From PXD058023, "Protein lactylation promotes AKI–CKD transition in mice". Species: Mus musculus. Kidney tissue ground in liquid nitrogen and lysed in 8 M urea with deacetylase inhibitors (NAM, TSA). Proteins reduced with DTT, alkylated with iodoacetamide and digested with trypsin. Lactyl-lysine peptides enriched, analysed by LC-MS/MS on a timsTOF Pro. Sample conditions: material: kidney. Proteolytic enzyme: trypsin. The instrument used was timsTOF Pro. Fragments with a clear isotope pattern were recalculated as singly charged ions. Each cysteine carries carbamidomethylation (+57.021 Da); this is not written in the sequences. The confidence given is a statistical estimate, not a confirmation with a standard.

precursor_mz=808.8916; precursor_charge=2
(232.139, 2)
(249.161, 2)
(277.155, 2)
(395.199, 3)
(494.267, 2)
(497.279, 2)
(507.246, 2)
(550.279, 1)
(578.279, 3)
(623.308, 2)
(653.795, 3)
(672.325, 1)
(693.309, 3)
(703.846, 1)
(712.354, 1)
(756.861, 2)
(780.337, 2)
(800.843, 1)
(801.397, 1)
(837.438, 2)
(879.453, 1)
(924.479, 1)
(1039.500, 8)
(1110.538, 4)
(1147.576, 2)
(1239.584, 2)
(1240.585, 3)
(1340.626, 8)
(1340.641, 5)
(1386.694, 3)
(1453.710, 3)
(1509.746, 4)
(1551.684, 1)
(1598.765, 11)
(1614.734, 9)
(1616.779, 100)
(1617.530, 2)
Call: YITEADSK(+86.04)EVYGR
Posterior probability: 90%
Modifications: hydroxyisobutyrylation on K8; Error: -2.7 ppm; Backbone bonds with an ion: 11 of 12; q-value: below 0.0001; Source protein: Rho GTPase-activating protein 5 (Arhgap5, P97393); Protein's organism: Mus musculus; Stretches of unproven order: G12-R13
Matched peaks:
1616.779: precursor
1340.626: y11
1039.500: y8
1110.538: y9
1453.710: y12
1240.585: y10 13C
578.279: b5
395.199: y3
693.309: b6
623.308: y5
1239.584: y10
494.267: y4
837.438: y6
780.337: b7
277.155: b2
507.246: b4
249.161: a2
232.139: y2
924.479: y7